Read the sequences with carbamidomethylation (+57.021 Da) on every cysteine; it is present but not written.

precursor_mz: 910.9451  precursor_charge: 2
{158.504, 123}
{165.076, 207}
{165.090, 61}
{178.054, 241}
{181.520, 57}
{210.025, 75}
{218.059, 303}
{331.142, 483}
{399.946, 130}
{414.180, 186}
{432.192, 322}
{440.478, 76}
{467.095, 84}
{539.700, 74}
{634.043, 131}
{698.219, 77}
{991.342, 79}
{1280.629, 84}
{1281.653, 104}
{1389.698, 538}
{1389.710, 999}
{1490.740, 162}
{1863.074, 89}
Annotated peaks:
1389.698,y11
331.142,b3
432.192,b4
218.059,b2
414.180,b4-H2O
1490.740,y12
Assignment: CGLTPQYEQLENIQK [low]
Neutral mass: 1819.876 Da

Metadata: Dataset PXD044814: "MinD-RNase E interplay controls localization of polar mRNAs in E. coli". The material is from Escherichia coli. Recorded for this sample: strain: chi1488 (minicell-producing); material: minicells (cell poles); extract: anti-GFP pull-down of MS2-GFP-bound RNA, on-bead tryptic digest. The peptides come from proteins digested with trypsin. The mass spectrometer used for acquisition was Q Exactive Plus. Note that fragments of known charge are reported as if singly charged.